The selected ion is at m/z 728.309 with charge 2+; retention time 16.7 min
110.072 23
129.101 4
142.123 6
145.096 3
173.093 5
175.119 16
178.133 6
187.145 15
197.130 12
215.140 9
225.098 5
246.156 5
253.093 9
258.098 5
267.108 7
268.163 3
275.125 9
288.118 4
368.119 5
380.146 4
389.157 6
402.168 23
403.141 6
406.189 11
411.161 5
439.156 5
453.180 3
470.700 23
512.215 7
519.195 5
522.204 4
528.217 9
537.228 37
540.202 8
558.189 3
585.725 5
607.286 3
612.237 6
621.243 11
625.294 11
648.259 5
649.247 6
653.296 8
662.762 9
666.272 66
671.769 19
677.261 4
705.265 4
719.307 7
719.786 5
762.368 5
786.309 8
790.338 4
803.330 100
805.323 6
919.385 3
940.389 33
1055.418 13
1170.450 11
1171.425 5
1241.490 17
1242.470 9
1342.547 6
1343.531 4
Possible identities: {"ITADDHHEMC[Carbamidomethyl]AR": "high, 99%"}
Modifications: carbamidomethylation on C10 | Chemical formula: C57H90N20O21S2 | Theoretical neutral mass: 1454.6031 Da | Share of listed intensity explained: 86% | Termini: one end was not made by the enzyme | Order not fixed by the main ion series: none
Explained peaks:
- 110.072: imm H
- 145.096: internal-TA-CO
- 173.093: internal-TA
- 175.119: y1
- 187.145: a2
- 197.130: b2-H2O
- 215.140: b2
- 225.098: internal-DH-CO
- 246.156: y2
- 253.093: internal-DH
- 267.108: internal-HE
- 268.163: b3-H2O
- 275.125: internal-HH
- 288.118: internal-TAD
- 368.119: internal-DDH
- 389.157: y3-NH3
- 402.168: y6^2
- 406.189: y3
- 439.156: internal-ADDH
- 470.700: y7^2
- 519.195: internal-DHHE
- 528.217: y8^2
- 537.228: y4
- 585.725: y9^2
- 612.237: y10-H2O^2
- 621.243: y10^2
- 625.294: a6
- 648.259: y5-H2O
- 649.247: y5-NH3
- 653.296: b6
- 662.762: y11-H2O^2
- 666.272: y5
- 671.769: y11^2
- 719.307: precursor-H2O^2
- 719.786: precursor-NH3^2
- 786.309: y6-NH3
- 790.338: b7
- 803.330: y6
- 919.385: b8
- 940.389: y7
- 1055.418: y8
- 1170.450: y9
- 1241.490: y10
- 1342.547: y11

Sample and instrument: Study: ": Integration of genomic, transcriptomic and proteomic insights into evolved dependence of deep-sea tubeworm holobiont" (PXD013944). Sample details: organism: Paraescarpia echinospica with endosymbiont; material: trophosome; setting: deep-sea cold seep. The peptides come from proteins digested with trypsin. The data come from LTQ Orbitrap.